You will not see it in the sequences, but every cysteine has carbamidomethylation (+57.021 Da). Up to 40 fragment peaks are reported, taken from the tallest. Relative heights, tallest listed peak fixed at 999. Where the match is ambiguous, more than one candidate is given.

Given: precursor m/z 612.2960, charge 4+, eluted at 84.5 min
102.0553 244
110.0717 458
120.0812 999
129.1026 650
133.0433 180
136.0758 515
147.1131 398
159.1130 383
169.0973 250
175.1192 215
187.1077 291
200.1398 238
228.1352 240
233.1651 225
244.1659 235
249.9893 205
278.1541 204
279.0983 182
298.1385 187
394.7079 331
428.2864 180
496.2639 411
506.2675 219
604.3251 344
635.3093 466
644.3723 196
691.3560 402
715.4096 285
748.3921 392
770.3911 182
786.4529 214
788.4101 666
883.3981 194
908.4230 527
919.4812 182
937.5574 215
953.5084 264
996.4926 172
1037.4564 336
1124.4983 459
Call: KEVYEYKSPEEEFPSGMLQR
Estimated confidence: weak
Measured neutral mass: 2445.155 Da
Matched peaks: 102.06 = Imm-E, 120.08 = Imm-F, 136.08 = Imm-Y, 175.12 = y1, 394.71 = y7^2, 604.33 = y5, 691.36 = y6, 788.41 = y7

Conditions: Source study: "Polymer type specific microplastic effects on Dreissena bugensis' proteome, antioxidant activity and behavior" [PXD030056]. Biological source: Dreissena rostriformis bugensis. Recorded for this sample: material: digestive gland. Digestion: trypsin. Acquisition was done on Q Exactive HF-X.